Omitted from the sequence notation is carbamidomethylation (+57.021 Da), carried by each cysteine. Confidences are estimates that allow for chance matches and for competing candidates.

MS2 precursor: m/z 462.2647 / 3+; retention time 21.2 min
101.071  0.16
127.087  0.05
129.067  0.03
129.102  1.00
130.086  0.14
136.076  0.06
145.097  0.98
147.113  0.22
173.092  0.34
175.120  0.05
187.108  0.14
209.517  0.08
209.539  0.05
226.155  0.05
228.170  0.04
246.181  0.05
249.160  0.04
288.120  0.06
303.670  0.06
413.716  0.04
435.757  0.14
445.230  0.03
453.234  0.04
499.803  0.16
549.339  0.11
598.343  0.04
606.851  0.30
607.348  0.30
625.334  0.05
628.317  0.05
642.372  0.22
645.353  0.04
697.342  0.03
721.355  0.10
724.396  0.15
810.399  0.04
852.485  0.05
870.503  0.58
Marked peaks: 129.102 = y1-H2O; 145.097 = a2; 870.503 = y8; 173.092 = b2; 607.348 = y11^2+i; 606.851 = y11^2; 642.372 = y12^2; 147.113 = y1; 499.803 = y9^2; 101.071 = imm Q; 435.757 = y8^2; 130.086 = y1-NH3; 549.339 = y10^2; 288.120 = b3; 625.334 = int PKQEAA; 246.181 = y2; 852.485 = y8-H2O; 226.155 = int KP; 228.170 = y2-H2O; 598.343 = y11-NH3^2; 645.353 = y6
Leading candidate: TADVKPKQEAAVK (99%)
Modifications: none; Formula: C60H105N17O20; Calculated mass: 1383.7722 Da; Precursor mass error: +0.1 ppm; Intensity explained: 83%; From protein: Ribonuclease E (rne, A0A0J5WE02); Residues: 522-534; Precursor neutral mass: 1383.772 Da; Stretches of unproven order: P6-K7, Q8-A11

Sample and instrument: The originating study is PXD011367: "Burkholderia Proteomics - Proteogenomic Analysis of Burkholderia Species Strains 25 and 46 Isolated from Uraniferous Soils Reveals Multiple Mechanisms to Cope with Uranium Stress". Source species: Burkholderia sp. H5.7(2011). The protein sample was treated with trypsin for digestion. Spectra from Q Exactive.